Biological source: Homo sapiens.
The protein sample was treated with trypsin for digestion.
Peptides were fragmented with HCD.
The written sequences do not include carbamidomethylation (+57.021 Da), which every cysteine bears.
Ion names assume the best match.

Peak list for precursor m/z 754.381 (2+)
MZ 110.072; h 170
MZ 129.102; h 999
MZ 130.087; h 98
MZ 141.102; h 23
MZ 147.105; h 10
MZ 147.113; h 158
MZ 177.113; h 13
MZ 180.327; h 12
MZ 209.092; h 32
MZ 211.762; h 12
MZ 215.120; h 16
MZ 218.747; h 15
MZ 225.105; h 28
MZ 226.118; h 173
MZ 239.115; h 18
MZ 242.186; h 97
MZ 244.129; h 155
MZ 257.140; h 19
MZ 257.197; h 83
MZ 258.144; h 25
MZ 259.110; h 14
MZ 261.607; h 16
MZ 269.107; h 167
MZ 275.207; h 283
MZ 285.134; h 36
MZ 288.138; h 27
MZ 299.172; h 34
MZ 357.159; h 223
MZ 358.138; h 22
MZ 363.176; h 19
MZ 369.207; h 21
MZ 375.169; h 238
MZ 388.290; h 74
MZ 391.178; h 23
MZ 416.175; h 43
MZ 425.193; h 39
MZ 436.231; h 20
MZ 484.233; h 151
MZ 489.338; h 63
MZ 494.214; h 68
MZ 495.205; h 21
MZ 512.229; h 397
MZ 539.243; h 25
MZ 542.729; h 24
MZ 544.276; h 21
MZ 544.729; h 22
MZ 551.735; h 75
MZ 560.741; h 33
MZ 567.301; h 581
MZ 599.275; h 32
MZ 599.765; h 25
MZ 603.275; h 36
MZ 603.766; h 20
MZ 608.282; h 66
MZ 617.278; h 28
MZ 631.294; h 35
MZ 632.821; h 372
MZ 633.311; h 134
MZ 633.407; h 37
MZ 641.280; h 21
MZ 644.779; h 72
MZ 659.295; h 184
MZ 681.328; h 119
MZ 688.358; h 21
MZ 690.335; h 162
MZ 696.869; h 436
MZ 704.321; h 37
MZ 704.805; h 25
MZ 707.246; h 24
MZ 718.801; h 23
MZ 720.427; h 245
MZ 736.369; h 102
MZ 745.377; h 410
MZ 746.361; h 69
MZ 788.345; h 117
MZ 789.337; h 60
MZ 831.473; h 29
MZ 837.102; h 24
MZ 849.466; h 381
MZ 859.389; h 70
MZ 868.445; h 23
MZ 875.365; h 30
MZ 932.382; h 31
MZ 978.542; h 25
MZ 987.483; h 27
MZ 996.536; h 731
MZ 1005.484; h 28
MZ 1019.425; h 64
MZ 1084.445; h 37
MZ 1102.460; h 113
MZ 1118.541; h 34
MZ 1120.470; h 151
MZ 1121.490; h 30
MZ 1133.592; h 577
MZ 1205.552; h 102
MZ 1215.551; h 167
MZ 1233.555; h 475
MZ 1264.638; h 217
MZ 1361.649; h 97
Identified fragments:
147.113  y1 +K
275.207  y2 +K
388.290  y3 +L
489.338  y4 +T
720.427  y7 +SGS
849.466  y8 +E
996.536  y9 +F
1133.592  y10 +H
567.301  y10^2
1264.638  y11 +M
632.821  y11^2
696.869  y12^2 +K
244.129  b2 +DK
375.169  b3 +M
512.229  b4 +H
659.295  b5 +F
788.345  b6 +E
875.365  b7 +S
932.382  b8 +G
1019.425  b9 +S
1120.470  b10 +T
560.741  b10^2
1233.555  b11 +L
617.278  b11^2
1361.649  b12 +K
681.328  b12^2
129.102  y1-H2O
130.087  y1-NH3
257.197  y2-H2O
688.358  y12-NH3^2
226.118  b2-H2O
357.159  b3-H2O
358.138  b3-NH3
494.214  b4-H2O
495.205  b4-NH3
641.280  b5-H2O
1102.460  b10-H2O
551.735  b10-H2O^2
1215.551  b11-H2O
608.282  b11-H2O^2
484.233  a4
1205.552  a11
745.377  precursor-H2O^2
242.186  int(LK)
257.140  int(HF-CO)
269.107  int(MH)
285.134  int(HF)
416.175  int(MHF)
110.072  imm. H
Putative peptide: DKMHFESGSTLKK 0.99
PTMs: none
Share of listed intensity explained: 85%
Source protein: Ubiquitin carboxyl-terminal hydrolase isozyme L3 (UCHL3, P15374)
Location: 109-121
Protein's organism: Homo sapiens
Observed mass: 1506.747 Da
Order not shown by the fragments: none